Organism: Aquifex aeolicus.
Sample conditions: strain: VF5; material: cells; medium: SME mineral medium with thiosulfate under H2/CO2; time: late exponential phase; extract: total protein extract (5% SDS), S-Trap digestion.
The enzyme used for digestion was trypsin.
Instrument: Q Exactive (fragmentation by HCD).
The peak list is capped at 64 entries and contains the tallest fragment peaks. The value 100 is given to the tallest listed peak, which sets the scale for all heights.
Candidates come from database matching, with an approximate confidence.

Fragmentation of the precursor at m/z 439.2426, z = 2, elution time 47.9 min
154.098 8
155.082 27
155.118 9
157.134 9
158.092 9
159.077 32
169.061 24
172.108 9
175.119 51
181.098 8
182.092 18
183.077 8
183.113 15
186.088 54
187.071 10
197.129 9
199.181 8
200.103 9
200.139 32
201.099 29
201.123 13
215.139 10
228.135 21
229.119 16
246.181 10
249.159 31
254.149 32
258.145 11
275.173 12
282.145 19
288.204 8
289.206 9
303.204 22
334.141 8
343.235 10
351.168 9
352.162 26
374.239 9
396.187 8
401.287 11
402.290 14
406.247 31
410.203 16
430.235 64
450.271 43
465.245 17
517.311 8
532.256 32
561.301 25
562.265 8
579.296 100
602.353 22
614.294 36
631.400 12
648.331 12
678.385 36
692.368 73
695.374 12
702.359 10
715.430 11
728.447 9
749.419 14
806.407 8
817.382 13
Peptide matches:
1. QAVEFGVK - 0.99
Modified residues: none | Formula: C40H64N10O12 | Calculated mass: 876.4705 Da | Error: +0.1 ppm | Share of listed intensity explained: 26% | Source protein: Phosphoribosylglycinamide formyltransferase (purN, O67023) | Residues: 124-131 | Protein's organism: Aquifex aeolicus
Marked peaks: 172.108 a2; 182.092 b2-H2O; 183.077 b2-NH3; 200.103 b2; 246.181 y2; 282.145 b3-NH3; 303.204 y3; 334.141 int EFG; 410.203 b4-H2O; 430.235 prec-H2O(2+); 450.271 y4; 561.301 y5-H2O; 614.294 b6-H2O; 678.385 y6; 749.419 y7